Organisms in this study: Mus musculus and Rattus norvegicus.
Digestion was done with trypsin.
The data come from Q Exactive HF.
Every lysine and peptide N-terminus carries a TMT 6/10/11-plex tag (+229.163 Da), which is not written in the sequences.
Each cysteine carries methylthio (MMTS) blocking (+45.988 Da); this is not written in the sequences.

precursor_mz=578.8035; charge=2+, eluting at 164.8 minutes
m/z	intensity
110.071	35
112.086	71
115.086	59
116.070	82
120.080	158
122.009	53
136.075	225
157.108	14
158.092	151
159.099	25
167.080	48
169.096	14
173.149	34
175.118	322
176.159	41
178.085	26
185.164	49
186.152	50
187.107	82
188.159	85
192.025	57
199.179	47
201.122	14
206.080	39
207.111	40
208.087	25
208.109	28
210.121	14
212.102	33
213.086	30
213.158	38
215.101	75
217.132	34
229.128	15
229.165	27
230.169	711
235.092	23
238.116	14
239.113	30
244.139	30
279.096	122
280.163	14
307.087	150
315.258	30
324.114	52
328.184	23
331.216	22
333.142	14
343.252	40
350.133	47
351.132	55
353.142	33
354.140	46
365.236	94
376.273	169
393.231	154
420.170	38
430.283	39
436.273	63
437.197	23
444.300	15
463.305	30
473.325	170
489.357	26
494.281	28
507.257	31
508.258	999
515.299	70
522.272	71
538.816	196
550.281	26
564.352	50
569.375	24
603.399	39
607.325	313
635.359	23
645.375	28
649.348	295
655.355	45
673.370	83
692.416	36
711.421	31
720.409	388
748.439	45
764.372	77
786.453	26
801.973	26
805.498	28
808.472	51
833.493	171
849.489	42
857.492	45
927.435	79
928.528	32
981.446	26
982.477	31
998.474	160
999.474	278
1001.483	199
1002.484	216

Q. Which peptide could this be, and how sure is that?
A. YDVLICR
Estimated confidence: firm, 99%

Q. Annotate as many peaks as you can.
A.
y1	175.118
y2	324.114
y3	437.197
y4	550.281
y5	649.348
y6	764.372
b1	393.231
b2	508.258
b3	607.325
b4	720.409
b5	833.493
y1-H2O	157.108
y1-NH3	158.092
y2-NH3	307.087
y3-NH3	420.170
a1	365.236
a4	692.416
a5	805.498
int VL-CO	185.164
int DV-CO	187.107
int VL	213.158
int DV	215.101
int DVL	328.184
Imm-R-NH3	112.086
Imm-Y	136.075
cleaved tag	230.169